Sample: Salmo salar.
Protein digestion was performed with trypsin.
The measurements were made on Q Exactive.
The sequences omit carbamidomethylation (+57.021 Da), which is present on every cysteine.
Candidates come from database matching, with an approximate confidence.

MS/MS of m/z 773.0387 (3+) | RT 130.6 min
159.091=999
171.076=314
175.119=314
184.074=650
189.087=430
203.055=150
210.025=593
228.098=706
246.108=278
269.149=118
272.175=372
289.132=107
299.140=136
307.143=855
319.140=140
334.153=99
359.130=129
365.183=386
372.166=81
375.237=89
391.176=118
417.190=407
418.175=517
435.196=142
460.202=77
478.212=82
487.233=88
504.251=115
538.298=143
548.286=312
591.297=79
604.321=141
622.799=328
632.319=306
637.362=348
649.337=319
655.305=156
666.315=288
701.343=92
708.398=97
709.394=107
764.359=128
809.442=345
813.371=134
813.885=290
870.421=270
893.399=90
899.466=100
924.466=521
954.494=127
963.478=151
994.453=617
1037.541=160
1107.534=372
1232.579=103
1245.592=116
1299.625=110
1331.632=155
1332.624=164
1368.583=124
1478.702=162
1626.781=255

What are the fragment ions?
y2 +CK = 307.143 | y3 +Q = 435.196 | y4 +I = 548.286 | y5 +T = 649.337 | y6 +D = 764.359 | y7 +E = 893.399 | y8 +T = 994.453 | y9 +L = 1107.534 | y10++ +H = 622.799 | y11 +S = 1331.632 | y11++ = 666.315 | y12 +F = 1478.702 | b2 +TS = 189.087 | b3 +G = 246.108 | y2-H2O = 289.132 | y3-H2O = 417.190 | y3-NH3 = 418.175 | b2-H2O = 171.076 | b3-H2O = 228.098 | FW internal = 334.153 | FSH internal = 372.166 | GFW internal = 391.176 | imm. W = 159.091 | y11 isotope = 1332.624

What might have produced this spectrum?
1. TSGFWIFFSHLTEDTIQCK	confident, 99%

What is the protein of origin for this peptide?
Complement factor H (LOC106595673, A0ABM3CBC1), residues 302 to 320.

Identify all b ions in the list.
b2 and b3.